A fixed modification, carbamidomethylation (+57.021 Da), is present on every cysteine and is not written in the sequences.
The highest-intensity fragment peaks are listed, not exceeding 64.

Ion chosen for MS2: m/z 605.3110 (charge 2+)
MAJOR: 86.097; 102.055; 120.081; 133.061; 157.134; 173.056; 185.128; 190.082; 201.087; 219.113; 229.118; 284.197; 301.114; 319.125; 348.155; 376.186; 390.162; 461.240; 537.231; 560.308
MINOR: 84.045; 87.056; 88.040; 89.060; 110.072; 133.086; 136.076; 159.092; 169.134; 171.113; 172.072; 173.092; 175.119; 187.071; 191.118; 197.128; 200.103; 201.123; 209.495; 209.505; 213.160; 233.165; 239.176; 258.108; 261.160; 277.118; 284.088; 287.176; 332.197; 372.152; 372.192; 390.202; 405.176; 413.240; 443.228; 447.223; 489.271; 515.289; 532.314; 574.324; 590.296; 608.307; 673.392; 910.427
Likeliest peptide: ALVEFLFAEGN
Est. probability: 99%
Calculated mass: 1208.6077 Da
Share of listed intensity explained: 86%
Bonds covered: 9 of 10
Cleavage: one end was not made by the enzyme
Peak identities: 84.045 -> Imm-E-H2O, 86.097 -> Imm-L/I, 87.056 -> Imm-N, 102.055 -> Imm-E, 120.081 -> Imm-F, 133.061 -> y_1, 157.134 -> a_2, 172.072 -> y_2-H2O, 173.056 -> y_2-NH3, 173.092 -> int(AE-CO), 185.128 -> b_2, 187.071 -> int(EG), 190.082 -> y_2, 191.118 -> int(FA-CO), 201.087 -> int(AE), 201.123 -> int(VE-CO), 213.160 -> int(LV), 219.113 -> int(FA), 229.118 -> int(VE), 233.165 -> int(FL-CO), 258.108 -> int(AEG), 261.160 -> int(FL), 277.118 -> int(EF), 284.197 -> b_3, 301.114 -> y_3-H2O, 319.125 -> y_3, 332.197 -> int(LFA), 348.155 -> int(FAE), 372.152 -> y_4-H2O, 372.192 -> int(EFL-H2O), 376.186 -> int(VEF), 390.162 -> y_4, 390.202 -> int(EFL), 405.176 -> int(FAEG), 413.240 -> b_4, 461.240 -> int(LFAE), 489.271 -> int(LVEF), 532.314 -> a_5, 537.231 -> y_5, 560.308 -> b_5, 673.392 -> b_6

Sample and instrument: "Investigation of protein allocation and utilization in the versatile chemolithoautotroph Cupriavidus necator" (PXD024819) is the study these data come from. Sample origin: Cupriavidus necator H16. Recorded for this sample: strain: H16 (DSM 428); genome: GCA_000009285.2; material: whole cells; setting: chemostat steady state; medium: minimal medium, ammonium limitation (fructose carbon source); dilution rate: 0.20 per hour. Proteolysis: trypsin. Recorded with HCD fragmentation (instrument: Q Exactive HF).